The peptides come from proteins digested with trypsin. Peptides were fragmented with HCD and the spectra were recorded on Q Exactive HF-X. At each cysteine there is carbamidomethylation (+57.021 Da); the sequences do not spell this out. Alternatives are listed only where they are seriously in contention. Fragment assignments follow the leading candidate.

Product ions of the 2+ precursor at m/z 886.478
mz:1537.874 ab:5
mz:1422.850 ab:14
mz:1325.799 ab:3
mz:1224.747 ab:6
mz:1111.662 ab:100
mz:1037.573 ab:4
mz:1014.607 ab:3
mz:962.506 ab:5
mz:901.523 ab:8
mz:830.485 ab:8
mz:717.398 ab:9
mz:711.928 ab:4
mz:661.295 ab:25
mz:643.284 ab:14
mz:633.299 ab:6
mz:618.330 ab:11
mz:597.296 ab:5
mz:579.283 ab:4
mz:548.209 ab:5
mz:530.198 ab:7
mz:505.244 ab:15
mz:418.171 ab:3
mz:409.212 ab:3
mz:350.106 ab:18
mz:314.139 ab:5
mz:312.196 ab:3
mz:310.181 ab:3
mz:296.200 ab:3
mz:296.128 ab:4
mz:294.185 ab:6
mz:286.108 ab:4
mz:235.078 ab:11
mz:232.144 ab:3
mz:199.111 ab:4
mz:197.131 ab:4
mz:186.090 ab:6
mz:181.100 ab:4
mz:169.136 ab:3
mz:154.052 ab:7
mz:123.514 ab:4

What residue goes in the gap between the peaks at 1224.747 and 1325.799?
A difference of 101.052 is observed; it matches threonine (T), residue mass 101.048.

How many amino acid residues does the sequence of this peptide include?
17 residues.

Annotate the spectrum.
232.14,y2
505.24,y5
618.33,y6
717.40,y7
830.49,y8
901.52,y9
1014.61,y10
1111.66,y11
1224.75,y12
1325.80,y13
1422.85,y14
711.93,y14++
1537.87,y15
235.08,b2
350.11,b3
548.21,b5
661.30,b6
286.11,b3-CH4SO
530.20,b5-H2O
597.30,b6-CH4SO
643.28,b6-H2O
633.30,a6
181.10,int PT-H2O
199.11,int PT
294.19,int PTL-H2O
296.13,int DPT-H2O
312.20,int PTL
314.14,int DPT

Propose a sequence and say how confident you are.
  SM[Oxidation]DPTLPLALVIGSEGR (99%)